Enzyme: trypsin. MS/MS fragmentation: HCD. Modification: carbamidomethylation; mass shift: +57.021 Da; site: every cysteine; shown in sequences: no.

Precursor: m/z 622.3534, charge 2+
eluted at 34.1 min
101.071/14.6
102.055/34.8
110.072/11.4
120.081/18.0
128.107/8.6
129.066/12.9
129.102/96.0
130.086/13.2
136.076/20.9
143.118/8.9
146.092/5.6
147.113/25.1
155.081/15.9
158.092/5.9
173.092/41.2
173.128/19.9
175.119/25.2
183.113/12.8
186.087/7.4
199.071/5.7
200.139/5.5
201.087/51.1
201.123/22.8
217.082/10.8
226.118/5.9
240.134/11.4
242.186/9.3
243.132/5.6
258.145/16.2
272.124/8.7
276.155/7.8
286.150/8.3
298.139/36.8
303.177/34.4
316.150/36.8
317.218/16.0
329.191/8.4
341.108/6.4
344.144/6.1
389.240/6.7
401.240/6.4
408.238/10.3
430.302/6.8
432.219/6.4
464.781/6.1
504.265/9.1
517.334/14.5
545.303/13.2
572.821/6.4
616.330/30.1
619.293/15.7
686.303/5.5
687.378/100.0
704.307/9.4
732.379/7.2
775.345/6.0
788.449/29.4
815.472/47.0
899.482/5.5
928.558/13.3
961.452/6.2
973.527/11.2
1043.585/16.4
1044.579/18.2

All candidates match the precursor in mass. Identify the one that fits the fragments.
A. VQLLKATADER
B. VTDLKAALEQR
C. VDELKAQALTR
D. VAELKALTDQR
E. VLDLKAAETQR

B. How many b and y ions match? 2 for A, 13 for B, 3 for C, 3 for D and 3 for E.

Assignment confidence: 99%
Peak assignments:
y(1) +R	175.119
y(2) +Q	303.177
y(3) +E	432.219
y(4) +L	545.303
y(6) +AA	687.378
y(7) +K	815.472
y(7)++	408.238
y(8) +L	928.558
y(8)++	464.781
y(9) +D	1043.585
y(10)++ +T	572.821
b(2) +VT	201.123
b(3) +D	316.150
y(1)-NH3	158.092
y(2)-NH3	286.150
b(2)-H2O	183.113
b(3)-H2O	298.139
a(2)	173.128
int TD-H2O	199.071
int KA	200.139
int TD	217.082
int LK	242.186
int LE	243.132
imm Q	101.071
imm E	102.055
y(9) M+1	1044.579